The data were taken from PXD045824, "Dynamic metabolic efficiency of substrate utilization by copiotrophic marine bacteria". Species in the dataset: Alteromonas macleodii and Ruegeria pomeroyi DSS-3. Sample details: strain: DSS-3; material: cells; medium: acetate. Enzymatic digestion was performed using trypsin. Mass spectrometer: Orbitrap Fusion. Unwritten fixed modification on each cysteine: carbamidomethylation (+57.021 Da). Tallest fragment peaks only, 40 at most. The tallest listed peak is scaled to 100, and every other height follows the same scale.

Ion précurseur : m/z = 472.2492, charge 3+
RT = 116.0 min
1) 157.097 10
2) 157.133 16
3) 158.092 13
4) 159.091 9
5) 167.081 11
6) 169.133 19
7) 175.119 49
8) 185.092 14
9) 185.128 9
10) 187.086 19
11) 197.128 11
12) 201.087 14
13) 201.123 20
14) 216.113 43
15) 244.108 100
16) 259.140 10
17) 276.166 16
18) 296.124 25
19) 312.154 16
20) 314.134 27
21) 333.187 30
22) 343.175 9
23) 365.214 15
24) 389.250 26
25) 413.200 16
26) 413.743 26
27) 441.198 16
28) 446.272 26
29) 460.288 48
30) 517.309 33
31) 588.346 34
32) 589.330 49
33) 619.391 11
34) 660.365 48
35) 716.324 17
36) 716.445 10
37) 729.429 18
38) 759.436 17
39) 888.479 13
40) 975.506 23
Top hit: GWVPSEVAEALTR [99%]
Chemical formula: C63H99N17O20 | Matched intensity: 69% | Bonds covered: 11 of 12 | Organism: Ruegeria pomeroyi | Precursor neutral mass: 1413.726 Da | Order taken from the database: G1-W2
Interpreted peaks: b2 244.108, y5 589.330, y1 175.119, y6 660.365, y4 460.288, a2 216.113, int PSE 314.134, y3 389.250, int PSE-H2O 296.124, y9 975.506, int VP-CO 169.133, y7 759.436, int AL-CO 157.133, int VPSE 413.200, y2 276.166, int AE 201.087, int PS 185.092, y8 888.479, y1-NH3 158.092, int PS-H2O 167.081, int VP 197.128, y2-NH3 259.140, int PS-CO 157.097, W immonium 159.091, int AL 185.128, b3 343.175